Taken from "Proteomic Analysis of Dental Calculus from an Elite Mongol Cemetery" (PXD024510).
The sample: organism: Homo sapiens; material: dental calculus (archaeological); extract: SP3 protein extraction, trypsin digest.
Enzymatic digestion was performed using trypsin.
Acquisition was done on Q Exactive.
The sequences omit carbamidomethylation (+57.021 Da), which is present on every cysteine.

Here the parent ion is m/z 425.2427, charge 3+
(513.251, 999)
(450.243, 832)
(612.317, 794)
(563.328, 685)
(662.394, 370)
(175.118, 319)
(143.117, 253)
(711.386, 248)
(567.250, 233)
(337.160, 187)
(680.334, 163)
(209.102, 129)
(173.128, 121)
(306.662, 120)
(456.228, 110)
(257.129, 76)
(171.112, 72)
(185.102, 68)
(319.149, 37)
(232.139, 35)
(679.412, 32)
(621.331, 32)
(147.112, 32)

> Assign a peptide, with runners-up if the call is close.
HAQLLVVGSHGR (almost certain, 99%)

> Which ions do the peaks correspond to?
mz,ion
513.251,y5
450.243,b4
612.317,y6
563.328,b5
662.394,b6
175.118,y1
711.386,y7
337.160,b3
209.102,b2
306.662,y6++
456.228,y4
257.129,y5++
185.102,y3++
319.149,b3-H2O
232.139,y2